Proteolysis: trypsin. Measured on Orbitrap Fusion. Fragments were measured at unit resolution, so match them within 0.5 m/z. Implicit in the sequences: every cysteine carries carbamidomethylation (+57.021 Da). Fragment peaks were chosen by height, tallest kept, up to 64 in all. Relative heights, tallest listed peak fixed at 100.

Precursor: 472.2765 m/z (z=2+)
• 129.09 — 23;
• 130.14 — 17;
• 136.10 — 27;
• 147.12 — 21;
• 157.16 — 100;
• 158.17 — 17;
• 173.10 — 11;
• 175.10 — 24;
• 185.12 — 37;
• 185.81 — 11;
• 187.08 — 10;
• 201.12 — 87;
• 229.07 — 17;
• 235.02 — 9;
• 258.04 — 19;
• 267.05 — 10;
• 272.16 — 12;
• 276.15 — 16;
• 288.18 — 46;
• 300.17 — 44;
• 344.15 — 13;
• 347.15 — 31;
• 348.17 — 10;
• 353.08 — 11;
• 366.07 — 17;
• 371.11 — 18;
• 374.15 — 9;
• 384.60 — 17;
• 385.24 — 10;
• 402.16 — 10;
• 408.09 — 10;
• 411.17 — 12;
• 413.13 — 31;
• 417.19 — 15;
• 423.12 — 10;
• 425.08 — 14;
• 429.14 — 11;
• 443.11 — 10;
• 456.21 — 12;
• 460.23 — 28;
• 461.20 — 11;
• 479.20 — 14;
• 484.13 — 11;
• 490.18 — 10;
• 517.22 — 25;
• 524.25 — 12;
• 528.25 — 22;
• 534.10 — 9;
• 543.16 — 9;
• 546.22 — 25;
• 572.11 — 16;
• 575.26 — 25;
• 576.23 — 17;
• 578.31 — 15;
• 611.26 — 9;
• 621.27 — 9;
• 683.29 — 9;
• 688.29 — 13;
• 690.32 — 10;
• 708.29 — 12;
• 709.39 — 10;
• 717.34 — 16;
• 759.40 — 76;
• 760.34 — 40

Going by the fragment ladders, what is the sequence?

For the precursor at m/z 472.2765 in charge state 2+, the neutral mass is 942.538 Da.

y series (read from the C-terminus; start 19.018, water plus a proton):
y1 147.12: +128.10 = K/Q
y2 276.15: +129.03 = E
y3 347.15: +71.00 = A
y4 460.23: +113.08 = L/I
y5 575.26: +115.03 = D
y6 688.29: +113.03 = L/I
y7 759.40: +71.11 = A
The whole peptide (MH+) lies 184.15 above the last y ion, matching a gap that fits A + L/I, or P + S (order open)

Combined: (184.15 Da)ALDLAE(K/Q). These steps give only the mass of each gap. Any L could be I.

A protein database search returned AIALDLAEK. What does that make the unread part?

Gap 184.15 -> AI (184.121)
Calculated mass 942.539 Da; observed 942.538 Da.

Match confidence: almost certain
Assigned peaks: 129.09 is y1-H2O, 147.12 is y1, 157.16 is a2, 185.12 is b2, 276.15 is y2, 288.18 is y5++, 347.15 is y3, 460.23 is y4, 461.20 is y4 isotope, 575.26 is y5, 688.29 is y6, 759.40 is y7, 760.34 is y7 isotope